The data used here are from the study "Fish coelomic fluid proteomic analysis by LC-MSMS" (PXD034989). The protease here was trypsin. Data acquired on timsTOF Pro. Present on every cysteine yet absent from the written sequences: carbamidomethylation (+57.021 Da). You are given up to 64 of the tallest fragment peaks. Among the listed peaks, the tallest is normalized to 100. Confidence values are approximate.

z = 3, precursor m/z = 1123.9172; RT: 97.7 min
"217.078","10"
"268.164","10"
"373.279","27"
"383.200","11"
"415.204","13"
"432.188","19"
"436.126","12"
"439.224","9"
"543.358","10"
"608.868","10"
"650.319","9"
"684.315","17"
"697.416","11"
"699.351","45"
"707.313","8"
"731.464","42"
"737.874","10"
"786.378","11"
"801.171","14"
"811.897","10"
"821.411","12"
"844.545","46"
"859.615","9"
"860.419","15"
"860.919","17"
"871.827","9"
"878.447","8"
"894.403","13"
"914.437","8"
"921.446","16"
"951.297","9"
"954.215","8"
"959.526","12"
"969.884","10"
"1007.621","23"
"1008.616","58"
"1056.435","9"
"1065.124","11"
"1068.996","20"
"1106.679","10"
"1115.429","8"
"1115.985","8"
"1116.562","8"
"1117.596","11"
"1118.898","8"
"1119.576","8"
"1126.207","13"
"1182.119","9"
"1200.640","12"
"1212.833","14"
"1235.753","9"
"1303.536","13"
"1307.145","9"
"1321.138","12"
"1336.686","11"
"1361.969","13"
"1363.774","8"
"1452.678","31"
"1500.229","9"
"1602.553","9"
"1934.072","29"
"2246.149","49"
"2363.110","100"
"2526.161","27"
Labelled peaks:
m/z 373.279: y3
m/z 731.464: y7
m/z 844.545: y8
m/z 1106.679: y10
m/z 1363.774: y12
m/z 959.526: y18^2+
m/z 432.188: b5
m/z 699.351: b8
m/z 786.378: b9
m/z 914.437: b10
m/z 1452.678: b16
m/z 2363.110: b25
m/z 2526.161: b26
m/z 608.868: y11-18^2+
m/z 268.164: int PGL
Sequence: LGGGM(ox)PGLSQGPPTDAPAVDTAEQVYISSLALLK 90%
Monoisotopic mass: 3368.7174 Da
Error: +3.7 ppm
Explained intensity: 38%
Cleavages seen: 11 of 33
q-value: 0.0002